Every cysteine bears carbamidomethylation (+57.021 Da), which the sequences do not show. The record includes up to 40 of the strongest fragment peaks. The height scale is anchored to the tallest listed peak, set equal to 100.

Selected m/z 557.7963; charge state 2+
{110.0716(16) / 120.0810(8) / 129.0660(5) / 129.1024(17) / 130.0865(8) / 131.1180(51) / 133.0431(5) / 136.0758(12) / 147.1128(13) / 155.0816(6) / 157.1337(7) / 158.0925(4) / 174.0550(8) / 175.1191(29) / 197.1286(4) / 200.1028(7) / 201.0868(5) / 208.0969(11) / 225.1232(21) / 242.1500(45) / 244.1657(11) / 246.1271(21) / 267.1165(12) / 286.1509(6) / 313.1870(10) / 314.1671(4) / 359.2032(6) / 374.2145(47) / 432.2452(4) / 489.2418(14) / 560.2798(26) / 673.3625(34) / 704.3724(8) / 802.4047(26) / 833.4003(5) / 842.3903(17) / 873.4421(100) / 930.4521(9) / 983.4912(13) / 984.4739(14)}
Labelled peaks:
y1 +R	175.1191
y3 +AQ	374.2145
y4 +D	489.2418
y5 +A	560.2798
y6 +L	673.3625
y7 +E	802.4047
y8 +A	873.4421
b2 +LQ	242.1500
b3 +A	313.1870
y1-NH3	158.0925
y2-NH3	286.1509
y9-H2O	983.4912
y9-NH3	984.4739
b2-NH3	225.1232
QA internal	200.1028
AE internal	201.0868
Putative IDs: {"LQAELADAQR": "firm, 99%"}
PTMs: none
Formula: C46H79N15O17
Calculated monoisotopic mass: 1113.5778 Da
Cleavages seen: 7 of 9
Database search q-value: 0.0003
Measured neutral mass: 1113.578 Da
Residues the ladder does not order: L1-Q2, A8-Q9

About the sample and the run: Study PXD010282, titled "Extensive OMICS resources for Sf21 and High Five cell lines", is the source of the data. The study covers Spodoptera frugiperda and Trichoplusia ni. Sample details: strain: Sf21; material: cells; extract: tryptic peptides, high pH reversed-phase prefractionated; method: MaxQuant Andromeda peak list, HCD FTMS. The proteins underwent trypsin digestion. Fragments with a clear isotope pattern were recalculated as singly charged ions.